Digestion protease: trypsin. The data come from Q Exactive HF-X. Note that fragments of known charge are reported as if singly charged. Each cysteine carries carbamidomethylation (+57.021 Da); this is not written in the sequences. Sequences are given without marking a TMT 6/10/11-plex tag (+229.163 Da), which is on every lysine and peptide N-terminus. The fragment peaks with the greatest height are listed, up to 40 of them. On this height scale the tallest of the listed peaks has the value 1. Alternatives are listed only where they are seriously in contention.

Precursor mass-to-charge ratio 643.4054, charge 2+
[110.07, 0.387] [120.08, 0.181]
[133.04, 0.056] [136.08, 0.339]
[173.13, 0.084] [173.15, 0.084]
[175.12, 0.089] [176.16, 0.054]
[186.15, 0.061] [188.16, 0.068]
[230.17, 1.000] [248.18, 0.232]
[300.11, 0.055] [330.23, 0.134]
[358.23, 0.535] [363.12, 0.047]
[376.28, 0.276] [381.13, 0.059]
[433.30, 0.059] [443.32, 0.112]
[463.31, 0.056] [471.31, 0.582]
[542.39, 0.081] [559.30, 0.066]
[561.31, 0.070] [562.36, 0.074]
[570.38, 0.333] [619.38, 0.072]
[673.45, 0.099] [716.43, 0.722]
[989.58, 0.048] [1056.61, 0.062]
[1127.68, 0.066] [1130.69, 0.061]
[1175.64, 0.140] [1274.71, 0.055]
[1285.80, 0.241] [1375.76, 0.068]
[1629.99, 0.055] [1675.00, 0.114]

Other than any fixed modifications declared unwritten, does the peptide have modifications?
No reportable modification.

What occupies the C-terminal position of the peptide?
Lysine, K.

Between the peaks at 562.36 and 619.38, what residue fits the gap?
With a residue mass of 57.02, glycine (G) matches the gap of 57.02.

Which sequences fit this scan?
{"QLVPGWK": "confident, 99%"}

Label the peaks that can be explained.
* 230.17 = cleaved tag
* 330.23 = a1
* 358.23 = b1
* 376.28 = y1
* 443.32 = a2
* 471.31 = b2
* 542.39 = a3
* 562.36 = y2
* 570.38 = b3
* 619.38 = y3
* 716.43 = y4
* 1285.80 = parent

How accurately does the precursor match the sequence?
From the calculated m/z, 643.4053, an error of +0.2 ppm follows.

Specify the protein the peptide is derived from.
ARL14 effector protein (ARL14EP, Q8N8R7), residues 108 to 114.

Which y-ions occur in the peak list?
y1, y2, y3 and y4.

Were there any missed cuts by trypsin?
No missed sites.